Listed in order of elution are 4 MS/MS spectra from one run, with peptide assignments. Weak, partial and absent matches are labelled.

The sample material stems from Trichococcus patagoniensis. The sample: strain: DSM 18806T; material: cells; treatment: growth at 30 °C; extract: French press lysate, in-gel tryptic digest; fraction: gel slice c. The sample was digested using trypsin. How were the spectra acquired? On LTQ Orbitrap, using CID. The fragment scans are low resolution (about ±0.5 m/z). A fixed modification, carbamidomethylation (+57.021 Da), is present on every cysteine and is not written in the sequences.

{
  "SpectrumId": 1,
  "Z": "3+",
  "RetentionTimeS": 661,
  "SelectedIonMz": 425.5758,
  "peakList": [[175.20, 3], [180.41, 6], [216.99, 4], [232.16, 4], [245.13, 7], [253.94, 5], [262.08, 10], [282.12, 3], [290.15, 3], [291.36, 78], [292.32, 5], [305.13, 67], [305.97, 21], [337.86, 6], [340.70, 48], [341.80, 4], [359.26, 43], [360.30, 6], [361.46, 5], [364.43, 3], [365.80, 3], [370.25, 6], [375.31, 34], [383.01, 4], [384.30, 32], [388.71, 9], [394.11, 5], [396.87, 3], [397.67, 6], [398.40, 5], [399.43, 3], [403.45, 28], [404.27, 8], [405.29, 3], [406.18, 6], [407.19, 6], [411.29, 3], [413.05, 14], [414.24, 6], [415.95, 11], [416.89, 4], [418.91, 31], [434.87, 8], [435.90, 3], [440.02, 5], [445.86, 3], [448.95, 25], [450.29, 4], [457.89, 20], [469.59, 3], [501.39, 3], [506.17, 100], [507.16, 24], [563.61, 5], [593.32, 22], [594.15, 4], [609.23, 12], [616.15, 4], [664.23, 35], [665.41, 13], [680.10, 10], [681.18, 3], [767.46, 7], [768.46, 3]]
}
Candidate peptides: no reliable match
Observed mass: 1273.706 Da

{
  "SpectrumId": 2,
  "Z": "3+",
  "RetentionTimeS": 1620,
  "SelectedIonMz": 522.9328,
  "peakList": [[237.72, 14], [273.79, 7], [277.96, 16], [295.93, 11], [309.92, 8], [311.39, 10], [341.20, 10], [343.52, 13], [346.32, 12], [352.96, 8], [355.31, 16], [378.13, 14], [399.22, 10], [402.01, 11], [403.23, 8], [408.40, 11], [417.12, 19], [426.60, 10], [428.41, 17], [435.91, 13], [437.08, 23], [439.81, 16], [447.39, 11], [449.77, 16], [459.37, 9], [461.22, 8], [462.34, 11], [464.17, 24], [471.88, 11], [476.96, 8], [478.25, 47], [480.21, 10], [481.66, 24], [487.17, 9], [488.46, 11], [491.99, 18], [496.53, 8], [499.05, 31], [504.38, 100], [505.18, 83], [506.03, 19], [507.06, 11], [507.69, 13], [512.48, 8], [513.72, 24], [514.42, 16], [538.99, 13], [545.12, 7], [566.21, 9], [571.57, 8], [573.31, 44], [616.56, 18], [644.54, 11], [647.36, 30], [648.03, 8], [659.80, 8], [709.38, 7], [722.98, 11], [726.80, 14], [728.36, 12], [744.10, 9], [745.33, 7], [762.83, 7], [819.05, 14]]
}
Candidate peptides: no confident match
Observed mass: 1565.777 Da

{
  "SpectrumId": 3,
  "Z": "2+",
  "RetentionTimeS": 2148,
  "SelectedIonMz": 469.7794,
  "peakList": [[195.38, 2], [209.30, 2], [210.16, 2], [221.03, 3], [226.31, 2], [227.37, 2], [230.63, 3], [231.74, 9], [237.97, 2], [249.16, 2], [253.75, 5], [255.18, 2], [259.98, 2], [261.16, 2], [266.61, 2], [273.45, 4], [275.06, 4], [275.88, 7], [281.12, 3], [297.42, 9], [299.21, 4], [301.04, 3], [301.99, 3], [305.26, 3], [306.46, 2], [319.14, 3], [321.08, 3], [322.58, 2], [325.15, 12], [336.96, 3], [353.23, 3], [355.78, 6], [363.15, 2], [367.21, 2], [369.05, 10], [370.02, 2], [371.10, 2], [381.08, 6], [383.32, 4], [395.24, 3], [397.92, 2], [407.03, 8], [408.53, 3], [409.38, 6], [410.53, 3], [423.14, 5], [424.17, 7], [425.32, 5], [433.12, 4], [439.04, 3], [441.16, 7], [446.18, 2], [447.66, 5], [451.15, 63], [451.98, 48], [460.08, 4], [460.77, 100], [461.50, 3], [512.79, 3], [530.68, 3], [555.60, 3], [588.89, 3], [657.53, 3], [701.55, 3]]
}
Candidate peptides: unidentified
Observed mass: 937.544 Da

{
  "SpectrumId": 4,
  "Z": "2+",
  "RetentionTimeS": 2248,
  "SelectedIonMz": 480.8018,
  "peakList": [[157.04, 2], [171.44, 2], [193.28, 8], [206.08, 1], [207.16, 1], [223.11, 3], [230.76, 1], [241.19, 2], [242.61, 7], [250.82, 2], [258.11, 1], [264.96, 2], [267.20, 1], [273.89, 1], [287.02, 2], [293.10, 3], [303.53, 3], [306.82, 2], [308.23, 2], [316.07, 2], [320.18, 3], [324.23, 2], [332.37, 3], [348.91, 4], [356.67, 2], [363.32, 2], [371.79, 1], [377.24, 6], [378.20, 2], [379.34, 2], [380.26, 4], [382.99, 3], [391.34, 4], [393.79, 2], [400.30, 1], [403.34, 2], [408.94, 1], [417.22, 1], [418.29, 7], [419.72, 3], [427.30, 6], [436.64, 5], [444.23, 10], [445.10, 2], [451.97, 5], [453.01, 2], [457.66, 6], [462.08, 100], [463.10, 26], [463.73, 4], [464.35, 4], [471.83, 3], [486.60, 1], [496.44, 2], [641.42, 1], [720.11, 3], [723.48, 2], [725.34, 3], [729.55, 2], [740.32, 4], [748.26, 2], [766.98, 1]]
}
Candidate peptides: not identified
Observed mass: 959.589 Da